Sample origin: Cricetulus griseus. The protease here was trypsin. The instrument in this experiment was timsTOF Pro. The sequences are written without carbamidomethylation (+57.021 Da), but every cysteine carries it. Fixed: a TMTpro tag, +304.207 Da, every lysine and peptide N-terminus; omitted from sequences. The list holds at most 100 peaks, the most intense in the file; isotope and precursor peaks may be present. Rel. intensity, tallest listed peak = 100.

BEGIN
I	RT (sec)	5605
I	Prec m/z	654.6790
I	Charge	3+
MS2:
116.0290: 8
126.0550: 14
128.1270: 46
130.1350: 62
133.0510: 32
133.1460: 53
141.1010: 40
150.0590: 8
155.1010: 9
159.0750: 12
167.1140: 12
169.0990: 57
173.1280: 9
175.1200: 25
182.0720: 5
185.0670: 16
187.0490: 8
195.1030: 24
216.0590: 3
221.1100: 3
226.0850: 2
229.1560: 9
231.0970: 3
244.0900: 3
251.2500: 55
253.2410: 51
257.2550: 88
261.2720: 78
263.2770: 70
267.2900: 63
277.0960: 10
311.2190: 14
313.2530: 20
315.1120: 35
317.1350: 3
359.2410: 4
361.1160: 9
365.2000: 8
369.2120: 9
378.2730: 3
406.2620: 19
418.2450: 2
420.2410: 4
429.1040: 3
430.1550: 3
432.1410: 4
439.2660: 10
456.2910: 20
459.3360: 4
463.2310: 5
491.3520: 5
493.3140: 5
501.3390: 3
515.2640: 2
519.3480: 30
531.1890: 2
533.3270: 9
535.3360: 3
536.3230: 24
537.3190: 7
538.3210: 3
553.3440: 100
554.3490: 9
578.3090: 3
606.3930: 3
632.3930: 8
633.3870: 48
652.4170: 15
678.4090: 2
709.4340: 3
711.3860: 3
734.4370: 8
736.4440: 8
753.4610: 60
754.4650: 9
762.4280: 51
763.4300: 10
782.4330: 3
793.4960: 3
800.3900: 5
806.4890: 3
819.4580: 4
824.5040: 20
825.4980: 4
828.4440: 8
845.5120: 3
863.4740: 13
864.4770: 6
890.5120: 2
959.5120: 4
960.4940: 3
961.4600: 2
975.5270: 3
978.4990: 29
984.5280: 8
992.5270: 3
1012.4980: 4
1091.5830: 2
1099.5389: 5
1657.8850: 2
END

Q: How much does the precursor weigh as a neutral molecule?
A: Neutral mass = 3 × (m/z − 1.00728) = 1961.015 Da.

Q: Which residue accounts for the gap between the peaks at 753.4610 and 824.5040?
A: Subtraction gives 71.0430, which matches the residue mass of alanine (A) (71.0371).

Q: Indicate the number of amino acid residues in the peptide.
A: It has 15 residues.

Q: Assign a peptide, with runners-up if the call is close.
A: TLNETDCATVPPAIR 0.99

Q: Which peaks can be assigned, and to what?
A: 128.1270 [reporter ion] | 130.1350 [reporter ion] | 133.1460 [reporter ion] | 175.1200 [y1+] | 359.2410 [y3+] | 369.2120 [int ATVP] | 378.2730 [a1+] | 406.2620 [b1+] | 439.2660 [y4-NH3+] | 456.2910 [y4+] | 491.3520 [a2+] | 501.3390 [b2-H2O+] | 519.3480 [b2+] | 536.3230 [y5-NH3+] | 553.3440 [y5+] | 554.3490 [y5+ isotope] | 633.3870 [b3+] | 652.4170 [y6+] | 734.4370 [a4+] | 736.4440 [y7-NH3+] | 753.4610 [y7+] | 754.4650 [y7+ isotope] | 762.4280 [b4+] | 763.4300 [b4+ isotope] | 806.4890 [y8-H2O+] | 824.5040 [y8+] | 863.4740 [b5+] | 864.4770 [b5+ isotope] | 960.4940 [b6-H2O+] | 961.4600 [b6-NH3+] | 978.4990 [b6+] | 984.5280 [y9+] | 1099.5389 [y10+]

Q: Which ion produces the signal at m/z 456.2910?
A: At m/z 456.2910 the ion is y4+, which denotes the last 4 residues (PAIR), charge 1+.

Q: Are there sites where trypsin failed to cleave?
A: It has none.

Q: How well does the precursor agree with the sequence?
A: The error is -3.1 ppm, given a calculated m/z of 654.6810.